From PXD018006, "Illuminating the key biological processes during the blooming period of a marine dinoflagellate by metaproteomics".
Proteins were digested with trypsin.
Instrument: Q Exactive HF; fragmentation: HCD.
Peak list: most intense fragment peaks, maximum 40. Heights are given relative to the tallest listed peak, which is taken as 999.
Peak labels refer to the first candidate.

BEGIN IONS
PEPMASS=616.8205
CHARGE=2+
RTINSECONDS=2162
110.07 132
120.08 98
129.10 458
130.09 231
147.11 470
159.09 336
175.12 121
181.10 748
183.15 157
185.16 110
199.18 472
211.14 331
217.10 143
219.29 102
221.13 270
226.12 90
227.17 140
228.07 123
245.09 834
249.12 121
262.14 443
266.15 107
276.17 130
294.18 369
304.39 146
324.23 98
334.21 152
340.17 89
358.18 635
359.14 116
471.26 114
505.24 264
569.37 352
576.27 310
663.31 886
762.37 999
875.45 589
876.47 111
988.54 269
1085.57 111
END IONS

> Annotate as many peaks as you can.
[(147.11, "y1"), (262.14, "y2"), (505.24, "y4"), (576.27, "y5"), (663.31, "y6"), (762.37, "y7"), (875.45, "y8"), (988.54, "y9"), (245.09, "b2"), (358.18, "b3"), (471.26, "b4"), (129.10, "y1-H2O"), (130.09, "y1-NH3"), (181.10, "b2-CH4SO"), (294.18, "b3-CH4SO"), (340.17, "b3-H2O"), (217.10, "a2"), (183.15, "PL-CO internal"), (199.18, "LI-CO internal"), (211.14, "PL internal"), (227.17, "LI internal"), (324.23, "PLI internal"), (359.14, "GWD internal"), (159.09, "imm(W)")]

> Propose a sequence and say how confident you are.
M[Oxidation]PLIVSAGWDK
Conf.: 99%